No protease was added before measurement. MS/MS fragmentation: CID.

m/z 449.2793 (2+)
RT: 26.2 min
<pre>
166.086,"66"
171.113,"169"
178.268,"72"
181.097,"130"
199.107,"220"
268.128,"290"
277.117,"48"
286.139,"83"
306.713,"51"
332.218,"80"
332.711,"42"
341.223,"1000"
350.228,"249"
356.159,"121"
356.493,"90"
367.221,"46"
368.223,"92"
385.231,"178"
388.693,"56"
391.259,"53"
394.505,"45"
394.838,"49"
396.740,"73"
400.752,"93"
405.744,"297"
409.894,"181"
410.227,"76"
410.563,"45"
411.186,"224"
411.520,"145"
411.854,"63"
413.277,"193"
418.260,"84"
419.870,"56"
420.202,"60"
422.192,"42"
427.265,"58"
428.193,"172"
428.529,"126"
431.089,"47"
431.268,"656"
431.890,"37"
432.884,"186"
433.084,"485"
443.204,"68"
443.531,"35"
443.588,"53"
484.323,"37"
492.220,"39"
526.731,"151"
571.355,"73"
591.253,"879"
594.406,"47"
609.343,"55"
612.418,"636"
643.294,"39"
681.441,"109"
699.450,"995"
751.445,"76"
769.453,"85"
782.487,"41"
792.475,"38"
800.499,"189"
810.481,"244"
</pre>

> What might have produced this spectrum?
PTSPIRVK
Certainty: 0.99

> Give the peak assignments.
612.418 [y5] | 306.713 [y5 2+] | 699.450 [y6] | 350.228 [y6 2+] | 800.499 [y7] | 400.752 [y7 2+] | 199.107 [b2] | 286.139 [b3] | 751.445 [b7] | 681.441 [y6-H2O] | 341.223 [y6-H2O 2+] | 782.487 [y7-H2O] | 181.097 [b2-H2O] | 268.128 [b3-H2O] | 367.221 [b7-H2O 2+] | 171.113 [a2]

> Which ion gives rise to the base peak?
The ion observed at m/z 341.223 is y6-H2O 2+. It represents the last 6 residues (SPIRVK), charge 2+ after loss of water.

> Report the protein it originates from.
Filamin-A (FLNA, P21333), residues 858 to 865.

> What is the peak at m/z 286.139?
The peak at m/z 286.139 is b3: the first 3 residues (PTS), charge 1+.

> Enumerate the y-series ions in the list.
y5, y6 and y7.